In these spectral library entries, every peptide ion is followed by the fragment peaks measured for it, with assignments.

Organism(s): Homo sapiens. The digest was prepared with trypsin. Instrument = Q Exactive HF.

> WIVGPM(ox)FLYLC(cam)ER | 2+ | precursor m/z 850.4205
1669.63/6
1400.68/10 (y11)
1388.70/6
1336.67/21 (y11-CH4SO)
1301.60/26 (y10)
1244.58/8 (y9)
1239.58/11
1237.60/29 (y10-CH4SO)
1222.55/14
1182.57/6
1181.60/8
1180.58/14 (y9-CH4SO)
1162.54/6
1070.45/8
1036.48/17
1000.48/18 (y7)
935.44/23
866.43/7
864.40/6
854.44/6
853.42/16 (y6)
806.39/9
740.34/35 (y5)
701.84/6
623.30/8
622.79/10 (y9²⁺)
620.32/6
577.28/17 (y4)
562.27/6
491.22/9
464.19/11 (y3)
399.24/8 (b3)
340.19/8
334.18/8
313.15/7
300.17/54 (b2)
284.20/10
283.14/9
272.18/100 (a2)
272.14/8
255.15/20
245.10/10 (internal PM(ox))
235.11/6
233.16/6
227.18/7
227.16/7
227.10/12
221.09/6
193.10/6
187.15/6
187.11/7
187.09/7
185.13/14
175.12/16 (y1)
171.11/7
159.09/27 (immonium W)
157.13/10
157.10/7 (internal VG)
147.11/10
136.08/23 (immonium Y)
130.09/9
130.07/7
129.10/20 (internal VG-CO)
120.08/51 (immonium F)
Match confidence: confident

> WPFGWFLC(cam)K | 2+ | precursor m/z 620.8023
1054.52/13 (y8)
1039.42/10
957.46/15 (y7)
877.35/8
876.33/15
810.39/20 (y6)
624.35/7
567.30/10 (y4)
535.18/6
420.22/13 (y3)
386.19/7
307.14/15 (y2)
249.16/6
201.12/7
191.25/7
175.12/6
170.06/34
159.09/53 (immonium W)
147.11/15 (y1)
141.07/7
136.08/63
132.08/11
130.09/9 (y1-NH3)
130.06/16
129.10/15 (y1-H2O)
120.08/41 (immonium F)
108.48/6
86.10/100 (immonium L/I)
Match confidence: confident